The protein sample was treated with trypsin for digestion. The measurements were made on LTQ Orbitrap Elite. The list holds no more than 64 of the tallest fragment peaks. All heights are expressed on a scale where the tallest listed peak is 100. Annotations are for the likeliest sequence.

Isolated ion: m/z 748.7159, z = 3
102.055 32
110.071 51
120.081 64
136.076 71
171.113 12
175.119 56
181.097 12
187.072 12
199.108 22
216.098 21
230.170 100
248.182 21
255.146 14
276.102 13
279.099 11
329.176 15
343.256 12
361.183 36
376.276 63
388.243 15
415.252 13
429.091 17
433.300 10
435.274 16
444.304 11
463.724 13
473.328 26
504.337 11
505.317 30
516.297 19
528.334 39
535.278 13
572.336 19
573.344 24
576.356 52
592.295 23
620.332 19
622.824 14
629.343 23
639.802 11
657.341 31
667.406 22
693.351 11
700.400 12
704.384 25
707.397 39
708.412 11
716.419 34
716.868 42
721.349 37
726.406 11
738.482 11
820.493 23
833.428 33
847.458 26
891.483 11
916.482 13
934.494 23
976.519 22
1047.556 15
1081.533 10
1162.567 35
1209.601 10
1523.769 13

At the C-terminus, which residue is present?
K, lysine.

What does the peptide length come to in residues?
The peptide is 15 residues long.

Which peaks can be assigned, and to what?
376.276 is y1, 505.317 is y2, 576.356 is y3, 707.397 is y4, 820.493 is y5, 343.256 is b1, 444.304 is b2, 573.344 is b3, 704.384 is b4, 833.428 is b5, 934.494 is b6, 916.482 is b6-H2O, 102.055 is Imm-E, 230.170 is cleaved tag

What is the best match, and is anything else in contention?
(+229.16)-LTEMETM(+15.99)QSQLMAEK(+229.16), probability 99%

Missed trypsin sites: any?
None were missed.

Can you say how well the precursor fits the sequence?
Calculation gives m/z 748.7157, hence an error of +0.2 ppm.